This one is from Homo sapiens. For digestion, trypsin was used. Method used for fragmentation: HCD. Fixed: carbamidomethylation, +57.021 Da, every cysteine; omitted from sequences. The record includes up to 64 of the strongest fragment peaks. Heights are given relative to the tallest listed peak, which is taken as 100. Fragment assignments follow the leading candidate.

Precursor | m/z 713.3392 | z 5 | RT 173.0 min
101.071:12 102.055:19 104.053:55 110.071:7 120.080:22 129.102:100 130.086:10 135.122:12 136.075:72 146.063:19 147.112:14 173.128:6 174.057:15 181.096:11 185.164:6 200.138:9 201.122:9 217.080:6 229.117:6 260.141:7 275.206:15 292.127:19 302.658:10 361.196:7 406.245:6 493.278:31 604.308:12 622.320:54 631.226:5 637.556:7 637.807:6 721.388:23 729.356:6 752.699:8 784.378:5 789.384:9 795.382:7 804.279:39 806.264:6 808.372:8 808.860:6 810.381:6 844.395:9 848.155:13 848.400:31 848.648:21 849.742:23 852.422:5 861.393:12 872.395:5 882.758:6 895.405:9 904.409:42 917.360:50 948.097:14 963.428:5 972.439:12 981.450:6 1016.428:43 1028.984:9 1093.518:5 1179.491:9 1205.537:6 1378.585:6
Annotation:
147.11,y1 +K
275.21,y2 +K
406.25,y3 +M
493.28,y4 +S
622.32,y5 +E
721.39,y6 +V
361.20,y6²⁺
852.42,y7 +M
808.37,y13²⁺
872.40,y14²⁺ +Q
972.44,y16²⁺ +AE
1028.98,y17²⁺ +L
752.70,y19³⁺ +AK
795.38,y20³⁺ +Q
849.74,y21³⁺ +Y
882.76,y22³⁺ +V
174.06,b1 +(ac)-M
804.28,b6
917.36,b7 +L
1016.43,b8 +V
1179.49,b9 +Y
1378.59,b11 +QA
810.38,b13²⁺ +KL
861.39,b21³⁺
904.41,b22³⁺ +E
948.10,b23³⁺ +M
129.10,y1-H2O
130.09,y1-NH3
604.31,y5-H2O
302.66,y5-H2O²⁺
963.43,y16-H2O²⁺
146.06,a1
200.14,int. AK
201.12,int. DL-CO
217.08,int. ES
229.12,int. DL
260.14,int. MK
292.13,int. YQ
101.07,Imm-Q
102.06,Imm-E
104.05,Imm-M
136.08,Imm-Y
Best match: (ac)-MDDREDLVYQAKLAEQAERYDEMVESMKK [very strong]
Modifications: acetylation on the N-terminus
Share of listed intensity explained: 80%
Bonds covered: 19 of 28
From protein: 14-3-3 protein epsilon (YWHAE, P62258)
Protein positions: 1-29
Taxon: Homo sapiens